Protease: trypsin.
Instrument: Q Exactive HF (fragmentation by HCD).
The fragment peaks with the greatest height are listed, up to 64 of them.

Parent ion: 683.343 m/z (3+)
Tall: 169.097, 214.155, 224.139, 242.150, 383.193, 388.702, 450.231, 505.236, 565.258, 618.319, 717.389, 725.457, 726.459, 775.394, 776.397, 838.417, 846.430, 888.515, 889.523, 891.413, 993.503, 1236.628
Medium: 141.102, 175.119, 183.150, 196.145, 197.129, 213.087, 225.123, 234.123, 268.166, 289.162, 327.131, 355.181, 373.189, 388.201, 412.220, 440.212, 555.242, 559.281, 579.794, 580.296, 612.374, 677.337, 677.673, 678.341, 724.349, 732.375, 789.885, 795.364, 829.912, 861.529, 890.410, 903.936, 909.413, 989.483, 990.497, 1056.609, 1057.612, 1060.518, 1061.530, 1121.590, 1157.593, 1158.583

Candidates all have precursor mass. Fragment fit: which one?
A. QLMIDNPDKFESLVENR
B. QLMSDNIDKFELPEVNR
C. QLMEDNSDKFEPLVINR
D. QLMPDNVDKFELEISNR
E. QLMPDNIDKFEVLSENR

QLMPDNIDKFEVLSENR (E). The matched b and y ions number 12 for A, 6 for B, 6 for C, 9 for D and 15 for E.

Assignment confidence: secure, 99%
Fragment assignments: 175.119 = y1; 214.155 = a2; 224.139 = b2-H2O; 225.123 = b2-NH3; 242.150 = b2; 289.162 = y2; 327.131 = internal-PDN; 355.181 = b3-H2O; 373.189 = b3; 440.212 = internal-PDNI; 505.236 = y4; 555.242 = internal-PDNID; 559.281 = y14 3+; 618.319 = y5; 677.337 = p-H2O 3+; 677.673 = p-NH3 3+; 717.389 = y6; 732.375 = y12 2+; 789.885 = y13 2+; 795.364 = b7-NH3; 829.912 = y14-NH3 2+; 838.417 = y14 2+; 846.430 = y7; 903.936 = y15 2+; 909.413 = b8-H2O; 993.503 = y8; 1121.590 = y9; 1236.628 = y10
Probable second peptide in the scan: KIAELGIYPAVDPLDSTSR, 3+, precursor 682.37. Ions: 450.231 = y4; 565.258 = y5; 612.374 = b6; 678.341 = y6; 725.457 = b7; 775.394 = y7; 888.515 = b8; 989.483 = y9; 1056.609 = b10